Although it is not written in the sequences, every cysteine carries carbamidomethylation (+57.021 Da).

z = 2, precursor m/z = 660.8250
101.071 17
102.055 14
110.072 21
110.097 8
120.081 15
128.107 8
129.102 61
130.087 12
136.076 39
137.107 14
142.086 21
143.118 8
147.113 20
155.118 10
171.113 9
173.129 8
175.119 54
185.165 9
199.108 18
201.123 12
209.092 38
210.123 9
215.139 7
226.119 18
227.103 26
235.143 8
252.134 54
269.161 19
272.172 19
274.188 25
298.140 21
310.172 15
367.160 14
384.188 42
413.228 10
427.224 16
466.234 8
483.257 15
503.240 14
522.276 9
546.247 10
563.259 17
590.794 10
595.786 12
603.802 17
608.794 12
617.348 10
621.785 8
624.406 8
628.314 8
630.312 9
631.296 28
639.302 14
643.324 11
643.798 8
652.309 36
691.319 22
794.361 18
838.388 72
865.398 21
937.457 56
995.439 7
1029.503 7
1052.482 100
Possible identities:
* [+26.0157]-NKDVFQCEVR (fairly confident, 85%)
Share of listed intensity explained: 46%; Bonds covered: 8 of 9; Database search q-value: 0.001; Source protein: Glia-derived nexin (SERPINE2, P07093)
Ion assignments: [(175.12, "y1"), (274.19, "y2"), (563.26, "y4"), (691.32, "y5"), (838.39, "y6"), (937.46, "y7"), (1052.48, "y8"), (590.79, "y9(2+)"), (269.16, "b2"), (384.19, "b3"), (483.26, "b4"), (252.13, "b2-17"), (367.16, "b3-17"), (466.23, "b4-17"), (652.31, "prec-17(2+)"), (101.07, "imm Q"), (102.06, "imm E"), (120.08, "imm F")]

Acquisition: Source species: Homo sapiens. Protease for the digest: trypsin. For these measurements the instrument was Q Exactive Plus and fragmentation was done by HCD.